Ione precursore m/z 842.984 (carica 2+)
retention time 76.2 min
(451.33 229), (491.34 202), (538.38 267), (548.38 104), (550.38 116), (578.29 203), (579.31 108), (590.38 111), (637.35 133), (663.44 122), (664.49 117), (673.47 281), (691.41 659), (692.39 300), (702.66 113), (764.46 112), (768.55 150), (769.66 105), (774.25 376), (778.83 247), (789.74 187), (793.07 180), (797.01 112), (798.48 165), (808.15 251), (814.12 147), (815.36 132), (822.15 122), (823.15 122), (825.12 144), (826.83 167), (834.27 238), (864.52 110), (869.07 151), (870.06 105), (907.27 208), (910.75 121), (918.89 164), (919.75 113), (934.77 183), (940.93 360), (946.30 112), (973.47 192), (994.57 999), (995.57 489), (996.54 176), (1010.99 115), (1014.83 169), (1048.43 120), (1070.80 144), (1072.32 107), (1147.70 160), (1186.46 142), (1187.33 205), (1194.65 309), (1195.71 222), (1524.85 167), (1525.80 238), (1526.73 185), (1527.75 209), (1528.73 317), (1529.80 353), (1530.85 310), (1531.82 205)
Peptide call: (tmtpro)-WSLPEMVSK(tmtpro) (firm)
Modifications: a TMTpro tag on the N-terminus and a TMTpro tag on K9 | Formula: C65[13C]14H127N13[15N]4O20S | Backbone bonds with an ion: 7 of 8 | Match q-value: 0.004 | Order not shown by the fragments: P4-E5
Fragment annotation: 451.33 = y1; 491.34 = b1; 538.38 = y2; 550.38 = a2; 578.29 = b2; 637.35 = y3; 663.44 = a3; 673.47 = b3-H2O; 691.41 = b3; 692.39 = b3 iso1; 768.55 = y4; 834.27 = precursor-H2O 2+; 994.57 = y6; 995.57 = y6 iso1; 1048.43 = b6; 1147.70 = b7; 1194.65 = y8; 1195.71 = y8 iso1

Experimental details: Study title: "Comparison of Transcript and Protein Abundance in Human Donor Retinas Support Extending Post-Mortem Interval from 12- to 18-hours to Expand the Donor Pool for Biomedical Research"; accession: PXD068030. Species of origin: Homo sapiens. Recorded for this sample: material: retina (macular punch inferior to fovea); mixed in multiplex: post-mortem interval 12 h and 18 h, 7 donors; fraction: high pH fraction 33% acetonitrile. The proteins had been digested by trypsin. Recorded with CID fragmentation (instrument: Orbitrap Eclipse). Expect fragment mass errors of up to 0.5 m/z.